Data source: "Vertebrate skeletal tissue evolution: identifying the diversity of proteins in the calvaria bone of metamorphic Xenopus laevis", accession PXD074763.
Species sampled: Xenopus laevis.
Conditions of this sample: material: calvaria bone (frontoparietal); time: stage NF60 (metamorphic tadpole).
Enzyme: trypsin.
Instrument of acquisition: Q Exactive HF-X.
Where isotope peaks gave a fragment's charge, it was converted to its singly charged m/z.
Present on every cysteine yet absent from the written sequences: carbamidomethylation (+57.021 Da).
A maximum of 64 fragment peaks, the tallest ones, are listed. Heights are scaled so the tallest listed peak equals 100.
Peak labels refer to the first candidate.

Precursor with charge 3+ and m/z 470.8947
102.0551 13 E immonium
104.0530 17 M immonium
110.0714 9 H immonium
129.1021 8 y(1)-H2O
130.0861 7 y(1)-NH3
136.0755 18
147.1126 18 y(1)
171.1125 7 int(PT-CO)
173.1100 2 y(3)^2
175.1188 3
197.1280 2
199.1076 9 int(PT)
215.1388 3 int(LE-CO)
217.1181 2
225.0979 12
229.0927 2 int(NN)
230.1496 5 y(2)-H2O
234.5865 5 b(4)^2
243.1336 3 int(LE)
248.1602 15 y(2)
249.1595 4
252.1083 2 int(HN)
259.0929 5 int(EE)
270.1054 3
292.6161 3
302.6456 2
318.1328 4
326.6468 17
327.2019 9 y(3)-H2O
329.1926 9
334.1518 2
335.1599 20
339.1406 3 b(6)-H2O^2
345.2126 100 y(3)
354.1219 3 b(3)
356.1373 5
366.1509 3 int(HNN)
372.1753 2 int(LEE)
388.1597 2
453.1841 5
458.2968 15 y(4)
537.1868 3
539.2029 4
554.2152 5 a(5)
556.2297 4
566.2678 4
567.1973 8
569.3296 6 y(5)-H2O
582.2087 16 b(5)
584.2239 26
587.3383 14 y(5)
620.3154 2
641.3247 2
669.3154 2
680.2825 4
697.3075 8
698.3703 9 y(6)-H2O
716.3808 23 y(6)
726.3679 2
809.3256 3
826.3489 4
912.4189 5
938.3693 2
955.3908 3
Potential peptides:
1. M[Oxidation]S[Dehydrated]HNNLEEIPTK, probability 75%
2. MS[Dehydrated]H[Oxidation]NNLEEIPTK, probability 10%
3. something else, probability 15%
Measured neutral mass: 1409.662 Da